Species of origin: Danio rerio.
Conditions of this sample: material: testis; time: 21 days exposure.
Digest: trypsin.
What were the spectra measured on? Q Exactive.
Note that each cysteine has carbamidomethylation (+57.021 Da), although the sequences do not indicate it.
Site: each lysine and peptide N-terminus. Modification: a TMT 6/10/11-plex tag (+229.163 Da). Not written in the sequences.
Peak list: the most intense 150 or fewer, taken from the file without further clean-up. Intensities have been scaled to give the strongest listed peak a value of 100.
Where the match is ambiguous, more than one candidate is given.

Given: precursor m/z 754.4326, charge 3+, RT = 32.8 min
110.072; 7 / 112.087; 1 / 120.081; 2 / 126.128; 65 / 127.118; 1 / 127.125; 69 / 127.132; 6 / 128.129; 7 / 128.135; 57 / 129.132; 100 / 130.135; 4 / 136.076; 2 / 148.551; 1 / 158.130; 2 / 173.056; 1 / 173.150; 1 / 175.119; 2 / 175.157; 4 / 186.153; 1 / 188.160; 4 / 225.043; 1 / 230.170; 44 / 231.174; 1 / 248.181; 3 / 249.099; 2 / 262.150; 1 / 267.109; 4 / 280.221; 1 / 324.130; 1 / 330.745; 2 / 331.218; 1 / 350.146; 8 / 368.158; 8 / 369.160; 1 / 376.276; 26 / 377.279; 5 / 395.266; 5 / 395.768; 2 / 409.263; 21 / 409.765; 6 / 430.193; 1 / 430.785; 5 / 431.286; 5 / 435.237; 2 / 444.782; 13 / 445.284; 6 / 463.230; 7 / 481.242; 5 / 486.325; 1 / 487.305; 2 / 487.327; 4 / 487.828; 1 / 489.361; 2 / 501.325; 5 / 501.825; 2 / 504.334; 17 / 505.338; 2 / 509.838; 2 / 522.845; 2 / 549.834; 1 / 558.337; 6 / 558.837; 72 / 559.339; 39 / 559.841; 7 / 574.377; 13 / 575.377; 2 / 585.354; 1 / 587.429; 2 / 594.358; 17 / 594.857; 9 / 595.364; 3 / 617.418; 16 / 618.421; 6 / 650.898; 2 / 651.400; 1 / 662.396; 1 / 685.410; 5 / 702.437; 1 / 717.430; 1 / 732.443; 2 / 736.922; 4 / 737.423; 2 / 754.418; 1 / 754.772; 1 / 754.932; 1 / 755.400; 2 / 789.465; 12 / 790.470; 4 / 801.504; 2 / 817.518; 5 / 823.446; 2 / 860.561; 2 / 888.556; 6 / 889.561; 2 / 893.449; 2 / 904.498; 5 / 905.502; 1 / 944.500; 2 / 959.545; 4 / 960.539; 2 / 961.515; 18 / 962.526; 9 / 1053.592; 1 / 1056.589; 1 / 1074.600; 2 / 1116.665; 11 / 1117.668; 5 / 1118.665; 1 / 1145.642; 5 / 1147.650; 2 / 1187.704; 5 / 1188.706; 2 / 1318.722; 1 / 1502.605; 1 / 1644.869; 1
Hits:
1) KTEAIDALGDGDLQK [near certain, 99%]
Modifications: only the fixed ones
Precursor error: -5.5 ppm
Share of listed intensity explained: 82%
Bond coverage: 13 of 14
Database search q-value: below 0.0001
From protein: Hsc70-interacting protein (st13, Q6NX98)
Precursor neutral mass: 2260.276 Da
Fragment matches:
reporter ion	129.132
b6++	558.837
reporter ion	127.125
reporter ion	126.128
reporter ion	128.135
tag ion	230.170
b6++ isotope	559.339
y1	376.276
b3++	409.263
y7	961.515
b7++	594.358
y2	504.334
y3	617.418
b4++	444.782
y5	789.465
b6	1116.665
b7++ isotope	594.857
y7 isotope	962.526
reporter ion	128.129
b6++ 2nd isotope	559.841
b4	888.556
reporter ion	127.132
b3++ isotope	409.765
y3 isotope	618.421
b4++ isotope	445.284
y1 isotope	377.279
y6	904.498
b3	817.518
b5++	501.325
b7	1187.704
b6 isotope	1117.668
y9	1145.642
y5 isotope	790.470
b10++	736.922
reporter ion	130.135
b4 isotope	889.561
b5++ isotope	501.825
a4	860.561
b7 isotope	1188.706
y2 isotope	505.338
y4	732.443
b10++ isotope	737.423
b1	587.429
b8++	650.898
y8	1074.600
y2-NH3	487.305
y8-H2O	1056.589
y6 isotope	905.502
b6 2nd isotope	1118.665
b8++ isotope	651.400
b6-H2O++	549.834
tag ion isotope	231.174
y2-H2O	486.325
b7-H2O++	585.354
internal GD	173.056
reporter ion	127.118